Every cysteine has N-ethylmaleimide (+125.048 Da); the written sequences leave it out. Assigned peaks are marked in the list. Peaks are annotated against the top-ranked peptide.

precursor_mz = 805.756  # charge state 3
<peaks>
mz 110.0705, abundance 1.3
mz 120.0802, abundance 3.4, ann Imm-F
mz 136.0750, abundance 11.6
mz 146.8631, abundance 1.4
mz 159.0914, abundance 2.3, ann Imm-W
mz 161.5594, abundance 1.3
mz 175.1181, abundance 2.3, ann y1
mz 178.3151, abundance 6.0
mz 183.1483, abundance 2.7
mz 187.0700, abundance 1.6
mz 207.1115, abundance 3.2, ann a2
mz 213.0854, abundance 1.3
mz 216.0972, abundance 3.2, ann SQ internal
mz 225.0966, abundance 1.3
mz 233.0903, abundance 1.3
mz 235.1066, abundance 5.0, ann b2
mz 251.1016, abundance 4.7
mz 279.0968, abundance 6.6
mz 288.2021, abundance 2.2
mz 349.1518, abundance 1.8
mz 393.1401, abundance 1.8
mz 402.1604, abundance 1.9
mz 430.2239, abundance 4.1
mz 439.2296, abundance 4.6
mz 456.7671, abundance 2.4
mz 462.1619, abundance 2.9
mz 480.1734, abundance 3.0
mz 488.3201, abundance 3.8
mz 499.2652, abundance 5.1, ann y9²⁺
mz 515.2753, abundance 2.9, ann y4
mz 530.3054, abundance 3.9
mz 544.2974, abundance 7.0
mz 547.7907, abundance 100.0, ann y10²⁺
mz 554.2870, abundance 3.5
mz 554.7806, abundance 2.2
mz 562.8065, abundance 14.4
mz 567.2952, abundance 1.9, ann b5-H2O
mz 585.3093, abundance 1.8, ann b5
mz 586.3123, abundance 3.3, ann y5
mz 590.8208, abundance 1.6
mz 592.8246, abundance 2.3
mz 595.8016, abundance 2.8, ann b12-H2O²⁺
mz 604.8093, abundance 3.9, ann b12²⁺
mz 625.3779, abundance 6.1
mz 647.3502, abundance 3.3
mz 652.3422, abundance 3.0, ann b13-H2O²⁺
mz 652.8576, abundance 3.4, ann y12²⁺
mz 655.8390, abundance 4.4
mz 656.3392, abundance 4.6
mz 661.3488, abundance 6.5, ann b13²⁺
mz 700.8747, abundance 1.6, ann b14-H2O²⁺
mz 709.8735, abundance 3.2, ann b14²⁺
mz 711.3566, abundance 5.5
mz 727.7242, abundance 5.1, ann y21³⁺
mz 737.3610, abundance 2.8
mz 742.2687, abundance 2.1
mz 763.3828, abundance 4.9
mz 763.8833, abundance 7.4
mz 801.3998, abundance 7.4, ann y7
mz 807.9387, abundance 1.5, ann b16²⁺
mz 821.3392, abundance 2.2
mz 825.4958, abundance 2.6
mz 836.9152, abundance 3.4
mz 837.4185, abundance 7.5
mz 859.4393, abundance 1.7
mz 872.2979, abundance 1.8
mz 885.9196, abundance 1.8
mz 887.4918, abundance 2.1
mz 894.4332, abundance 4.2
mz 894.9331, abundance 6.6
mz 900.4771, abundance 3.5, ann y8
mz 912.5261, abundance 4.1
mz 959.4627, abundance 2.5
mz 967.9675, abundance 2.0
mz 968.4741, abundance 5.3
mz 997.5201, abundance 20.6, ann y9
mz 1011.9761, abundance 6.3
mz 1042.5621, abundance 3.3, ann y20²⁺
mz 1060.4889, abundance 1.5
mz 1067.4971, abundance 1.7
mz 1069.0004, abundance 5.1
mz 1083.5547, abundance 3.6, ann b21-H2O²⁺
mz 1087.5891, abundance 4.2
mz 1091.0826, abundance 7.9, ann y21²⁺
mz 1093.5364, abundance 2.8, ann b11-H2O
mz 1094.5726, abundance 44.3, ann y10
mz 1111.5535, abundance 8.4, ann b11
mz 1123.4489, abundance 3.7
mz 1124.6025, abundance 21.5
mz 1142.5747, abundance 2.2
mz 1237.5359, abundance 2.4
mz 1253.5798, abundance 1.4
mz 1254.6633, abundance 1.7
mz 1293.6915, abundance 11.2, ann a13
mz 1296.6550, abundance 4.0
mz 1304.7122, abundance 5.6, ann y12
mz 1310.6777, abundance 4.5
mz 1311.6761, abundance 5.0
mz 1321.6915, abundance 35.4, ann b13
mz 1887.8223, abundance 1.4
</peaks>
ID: FSPPRPGPSSTPLPPVSQAPWGR
Match probability: 99%
Elemental formula: C111H167N31O30; Calculated monoisotopic mass: 2414.2495 Da; Matched intensity: 55%; Species: Rhodotorula toruloides; Stretches of unproven order: F1-S2, P4-R5, P6-T11, S17-Q18, P20-G22

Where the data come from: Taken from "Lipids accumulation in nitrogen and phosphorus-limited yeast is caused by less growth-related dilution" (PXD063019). Organisms in this study: Yarrowia lipolytica and Rhodotorula toruloides. Recorded for this sample: strain: IFO0880; material: cells; method: label-free data-dependent acquisition, Orbitrap Fusion Lumos. Protein digestion was performed with trypsin. MS2 fragmentation method: HCD.